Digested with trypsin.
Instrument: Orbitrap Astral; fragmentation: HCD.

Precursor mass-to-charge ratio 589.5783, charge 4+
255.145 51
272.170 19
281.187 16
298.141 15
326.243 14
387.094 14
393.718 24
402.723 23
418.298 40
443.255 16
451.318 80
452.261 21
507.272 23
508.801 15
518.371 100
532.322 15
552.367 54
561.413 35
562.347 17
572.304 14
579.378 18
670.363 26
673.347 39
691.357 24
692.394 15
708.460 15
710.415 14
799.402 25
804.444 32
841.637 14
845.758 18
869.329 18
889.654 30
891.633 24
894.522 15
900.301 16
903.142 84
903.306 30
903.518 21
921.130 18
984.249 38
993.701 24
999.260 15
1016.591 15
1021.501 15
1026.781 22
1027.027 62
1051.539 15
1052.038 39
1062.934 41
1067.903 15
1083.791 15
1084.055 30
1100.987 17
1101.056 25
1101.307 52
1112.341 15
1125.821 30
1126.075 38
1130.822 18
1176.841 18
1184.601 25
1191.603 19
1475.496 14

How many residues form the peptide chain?
15 residues in total.

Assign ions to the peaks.
451.318 (y1); 579.378 (y2); 710.415 (y3); 670.363 (y8++); 507.272 (b2); 691.357 (b4); 804.444 (b5); 903.518 (b6); 1016.591 (b7); 562.347 (y2-NH3); 673.347 (b4-H2O)

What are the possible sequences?
[TMTpro]-SDPSIVLLLQC[Carbamidomethyl]DMQK[TMTpro] (99%)

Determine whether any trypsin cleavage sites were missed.
Missed cleavages: none.